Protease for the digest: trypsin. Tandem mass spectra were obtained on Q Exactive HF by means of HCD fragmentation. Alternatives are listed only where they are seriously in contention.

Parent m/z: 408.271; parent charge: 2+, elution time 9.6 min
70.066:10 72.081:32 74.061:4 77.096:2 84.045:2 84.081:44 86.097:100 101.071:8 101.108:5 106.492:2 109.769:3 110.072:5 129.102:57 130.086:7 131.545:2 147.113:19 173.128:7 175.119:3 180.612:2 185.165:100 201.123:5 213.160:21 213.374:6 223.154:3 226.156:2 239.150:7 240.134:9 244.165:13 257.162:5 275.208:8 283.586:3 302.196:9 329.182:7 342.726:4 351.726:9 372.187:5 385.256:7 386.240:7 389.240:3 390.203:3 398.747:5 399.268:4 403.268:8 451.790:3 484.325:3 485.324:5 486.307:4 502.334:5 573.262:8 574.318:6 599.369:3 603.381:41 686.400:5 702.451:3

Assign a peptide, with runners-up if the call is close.
LVTVQKK [0.99]

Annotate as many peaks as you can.
Imm-L/I at 86.097, a2+ at 185.165, y1-H2O+ at 129.102, Imm-K-NH3 at 84.081, y5+ at 603.381, Imm-V at 72.081, b2+ at 213.160, y1+ at 147.113, y5++ at 302.196, y6++ at 351.726, y3+ at 403.268, y2+ at 275.208, Imm-Q at 101.071, y1-NH3+ at 130.086, y3-H2O+ at 385.256, y3-NH3+ at 386.240, internal VT-CO at 173.128, internal TVQ at 329.182, internal VT at 201.123, y4+ at 502.334, internal QK at 257.162, Imm-K at 101.108, Imm-T at 74.061, precursor-H2O++ at 399.268, y6-H2O++ at 342.726, y4-H2O+ at 484.325, y6+ at 702.451, Imm-Q-NH3 at 84.045

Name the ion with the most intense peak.
The ion observed at m/z 86.097 is Imm-L/I. It represents the immonium ion of leucine or isoleucine.